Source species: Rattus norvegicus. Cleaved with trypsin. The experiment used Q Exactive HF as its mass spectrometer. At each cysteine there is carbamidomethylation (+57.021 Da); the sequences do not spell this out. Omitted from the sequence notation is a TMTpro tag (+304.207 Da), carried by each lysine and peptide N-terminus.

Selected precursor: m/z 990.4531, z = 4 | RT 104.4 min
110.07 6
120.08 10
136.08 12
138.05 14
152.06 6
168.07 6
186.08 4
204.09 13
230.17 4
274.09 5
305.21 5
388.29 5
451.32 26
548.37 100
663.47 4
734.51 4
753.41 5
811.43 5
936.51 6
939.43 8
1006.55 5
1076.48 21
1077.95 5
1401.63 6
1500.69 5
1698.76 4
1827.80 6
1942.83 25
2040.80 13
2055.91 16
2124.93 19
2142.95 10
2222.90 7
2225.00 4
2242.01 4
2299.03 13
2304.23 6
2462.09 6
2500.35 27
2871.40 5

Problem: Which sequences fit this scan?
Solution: ESESSDHPPMVS(ph)EEDISVGYSTFQDCIPK
Estimated probability: 95%

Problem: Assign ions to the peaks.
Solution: y1 = 451.32; y2 = 548.37; y5 = 936.51; b6 = 939.43; b7 = 1076.48; b10 = 1401.63; b11 = 1500.69; b15 = 2040.80; b13-H3PO4 = 1698.76; b14-H3PO4 = 1827.80; b15-H3PO4 = 1942.83; b16-H3PO4 = 2055.91; b17-H3PO4 = 2142.95; b17-H2O = 2222.90; b18-H3PO4 = 2242.01; b19-H3PO4 = 2299.03; b20-H3PO4 = 2462.09; immonium H = 110.07; immonium F = 120.08; immonium Y = 136.08; whole tag = 305.21